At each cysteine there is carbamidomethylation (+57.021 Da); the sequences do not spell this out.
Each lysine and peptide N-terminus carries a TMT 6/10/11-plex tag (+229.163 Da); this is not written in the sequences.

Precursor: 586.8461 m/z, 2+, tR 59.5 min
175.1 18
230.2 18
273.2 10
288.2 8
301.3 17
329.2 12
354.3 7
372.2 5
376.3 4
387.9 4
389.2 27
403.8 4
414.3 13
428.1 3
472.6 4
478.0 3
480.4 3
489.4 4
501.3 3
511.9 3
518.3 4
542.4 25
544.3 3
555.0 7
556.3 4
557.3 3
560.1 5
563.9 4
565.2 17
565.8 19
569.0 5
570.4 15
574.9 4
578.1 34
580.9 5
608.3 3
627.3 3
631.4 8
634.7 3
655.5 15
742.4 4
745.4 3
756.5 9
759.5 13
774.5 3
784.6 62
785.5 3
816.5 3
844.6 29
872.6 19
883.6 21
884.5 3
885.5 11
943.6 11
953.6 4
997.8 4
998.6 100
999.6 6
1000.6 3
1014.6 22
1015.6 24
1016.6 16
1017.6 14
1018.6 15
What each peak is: 175.1 y1 +R, 389.2 y3 +VD, 518.3 y4 +E, 631.4 y5 +L, 759.5 y6 +Q, 872.6 y7 +L, 301.3 b1 +A, 414.3 b2 +L, 542.4 b3 +Q, 655.5 b4 +L, 784.6 b5 +E, 883.6 b6 +V, 998.6 b7 +D, 372.2 y3-NH3, 501.3 y4-NH3, 742.4 y6-NH3, 756.5 a5, 273.2 y2-NH3 or a1, 578.1 parent-H2O(2+), 785.5 b5 isotope, 884.5 b6 isotope, 999.6 b7 isotope
Top hit: ALQLEVDR (0.99)
Formula: C48[13C]4H90N13[15N]O16
Error: +1.1 ppm
Backbone bonds with an ion: 7 of 7
Source protein: Protein regulator of cytokinesis 1 (PRC1, O43663)
Position in protein: 274-281
Organism: Homo sapiens

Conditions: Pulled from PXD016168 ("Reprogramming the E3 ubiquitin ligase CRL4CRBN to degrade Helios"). The material is from Homo sapiens. Digestion of the proteins employed trypsin. MS2 spectra: CID, acquired on Orbitrap Fusion Lumos. Fragment masses are of low resolution, good to about 0.5 m/z.